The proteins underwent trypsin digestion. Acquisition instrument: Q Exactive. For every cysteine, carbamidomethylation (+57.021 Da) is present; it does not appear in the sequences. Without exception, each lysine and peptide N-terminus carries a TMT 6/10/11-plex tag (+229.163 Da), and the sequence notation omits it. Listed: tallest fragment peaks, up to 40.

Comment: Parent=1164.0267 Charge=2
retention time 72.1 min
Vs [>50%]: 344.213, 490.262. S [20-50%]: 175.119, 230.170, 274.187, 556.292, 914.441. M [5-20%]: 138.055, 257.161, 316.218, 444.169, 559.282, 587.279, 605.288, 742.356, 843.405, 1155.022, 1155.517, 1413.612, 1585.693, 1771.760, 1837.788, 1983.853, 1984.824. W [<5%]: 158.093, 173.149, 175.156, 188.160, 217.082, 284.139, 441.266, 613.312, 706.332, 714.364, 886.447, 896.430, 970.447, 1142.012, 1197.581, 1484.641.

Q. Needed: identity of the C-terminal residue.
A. R (arginine).

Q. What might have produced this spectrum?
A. NPDGETAPWCYTTN[Deamidated]SEVR
Posterior probability: 99%

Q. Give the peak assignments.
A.
490.262  y4
344.213  b1
230.170  tag ion
556.292  b3
274.187  y2
175.119  y1
914.441  b7
316.218  a1
605.288  y5
1413.612  y11
1771.760  y15
742.356  b5
843.405  b6
1155.517  precursor-NH3 2+
1837.788  b14
1983.853  y17
257.161  y2-NH3
1585.693  y13
1155.022  precursor-H2O 2+
444.169  PWC internal
587.279  y5-H2O
441.266  b2
886.447  a7
158.093  y1-NH3
714.364  a5
896.430  b7-H2O
1484.641  y12
284.139  PW internal
706.332  y6
613.312  b4
217.082  TN[Deamidated] internal
970.447  y8
1197.581  b9